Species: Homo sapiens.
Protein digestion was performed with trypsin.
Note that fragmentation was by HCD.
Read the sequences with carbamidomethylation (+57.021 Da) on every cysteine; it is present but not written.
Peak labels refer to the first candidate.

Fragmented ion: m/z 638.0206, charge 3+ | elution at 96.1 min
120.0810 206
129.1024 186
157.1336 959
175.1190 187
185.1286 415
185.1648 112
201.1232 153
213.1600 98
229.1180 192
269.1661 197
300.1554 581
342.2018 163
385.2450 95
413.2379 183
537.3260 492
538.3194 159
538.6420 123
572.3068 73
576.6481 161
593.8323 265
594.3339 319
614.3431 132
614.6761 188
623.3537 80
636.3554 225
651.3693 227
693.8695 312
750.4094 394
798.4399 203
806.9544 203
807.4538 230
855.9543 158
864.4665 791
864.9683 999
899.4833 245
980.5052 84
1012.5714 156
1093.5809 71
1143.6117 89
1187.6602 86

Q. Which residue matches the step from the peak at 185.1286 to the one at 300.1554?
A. The interval measures 115.0268 and matches aspartate (D), residue mass 115.0269.

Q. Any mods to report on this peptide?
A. No modification to report.

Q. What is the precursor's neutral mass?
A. That works out to 1911.040 Da: (m/z − 1.00728) × 3.

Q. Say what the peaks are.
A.
mz,ion
175.1190,y1
537.3260,y4
269.1661,y4 2+
651.3693,y5
798.4399,y6
899.4833,y7
1012.5714,y8
1143.6117,y9
572.3068,y9 2+
636.3554,y10 2+
693.8695,y11 2+
750.4094,y12 2+
806.9544,y13 2+
864.4665,y14 2+
576.6481,y14 3+
614.3431,y15 3+
185.1286,b2
300.1554,b3
413.2379,b4
855.9543,y14-NH3 2+
157.1336,a2
385.2450,a4
201.1232,int(LD-CO)
229.1180,int(LD)
342.2018,int(LDL)
120.0810,imm F
614.6761,y15 3+ M+1
807.4538,y13 2+ M+1
864.9683,y14 2+ M+1

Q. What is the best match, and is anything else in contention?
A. ALDLLDKMLTFNPHKR
Chance of being right: 0.99